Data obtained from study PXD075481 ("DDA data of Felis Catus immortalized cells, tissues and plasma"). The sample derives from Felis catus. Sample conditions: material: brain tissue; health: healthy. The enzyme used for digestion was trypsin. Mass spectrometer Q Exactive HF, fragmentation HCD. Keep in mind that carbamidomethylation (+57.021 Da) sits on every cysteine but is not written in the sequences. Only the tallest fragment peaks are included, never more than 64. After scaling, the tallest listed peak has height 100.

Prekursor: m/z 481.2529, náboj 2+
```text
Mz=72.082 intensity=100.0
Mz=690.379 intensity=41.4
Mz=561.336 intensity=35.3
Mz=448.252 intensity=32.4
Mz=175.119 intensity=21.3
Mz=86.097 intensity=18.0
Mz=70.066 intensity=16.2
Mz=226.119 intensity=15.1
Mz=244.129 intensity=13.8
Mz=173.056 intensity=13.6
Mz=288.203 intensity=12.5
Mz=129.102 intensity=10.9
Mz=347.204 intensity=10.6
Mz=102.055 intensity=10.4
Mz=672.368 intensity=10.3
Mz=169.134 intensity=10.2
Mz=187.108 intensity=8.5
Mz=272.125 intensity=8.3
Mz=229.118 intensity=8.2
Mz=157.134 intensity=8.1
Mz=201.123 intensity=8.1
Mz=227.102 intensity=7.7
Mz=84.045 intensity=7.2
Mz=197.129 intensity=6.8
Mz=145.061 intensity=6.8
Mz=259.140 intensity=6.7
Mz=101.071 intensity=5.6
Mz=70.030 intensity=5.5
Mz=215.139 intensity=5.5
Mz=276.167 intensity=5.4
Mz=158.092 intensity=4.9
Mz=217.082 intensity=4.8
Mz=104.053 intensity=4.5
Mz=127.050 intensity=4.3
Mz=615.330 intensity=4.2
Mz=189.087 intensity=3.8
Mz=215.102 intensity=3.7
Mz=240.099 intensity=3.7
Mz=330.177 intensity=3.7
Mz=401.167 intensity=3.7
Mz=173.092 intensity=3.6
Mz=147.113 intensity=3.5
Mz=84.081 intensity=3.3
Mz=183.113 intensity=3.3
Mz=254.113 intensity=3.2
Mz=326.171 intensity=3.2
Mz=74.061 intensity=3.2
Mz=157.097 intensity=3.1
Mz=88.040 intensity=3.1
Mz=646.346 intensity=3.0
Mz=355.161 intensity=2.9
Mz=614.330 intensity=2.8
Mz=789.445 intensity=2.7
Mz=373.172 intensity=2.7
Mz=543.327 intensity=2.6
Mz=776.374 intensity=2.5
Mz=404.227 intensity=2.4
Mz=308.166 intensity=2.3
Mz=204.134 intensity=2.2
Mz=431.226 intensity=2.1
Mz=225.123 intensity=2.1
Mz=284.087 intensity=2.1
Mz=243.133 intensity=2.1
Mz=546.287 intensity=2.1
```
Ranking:
* SEVVDLDGK (about even, 55%)
* EIDGVATTR (less likely, 10%)
* none of these (less likely, 35%)
The fragments do not clearly separate these candidates.
Measured neutral mass: 960.491 Da
Interpreted peaks, assuming the first:
y1	147.11
y2	204.13
y6	646.35
b2	217.08
y1-18	129.10
y2-17	187.11
a2	189.09
internal DLDG	401.17
imm(V)	72.08
imm(E-18)	84.05
imm(K-17)	84.08
imm(L/I)	86.10
imm(D)	88.04
imm(E)	102.06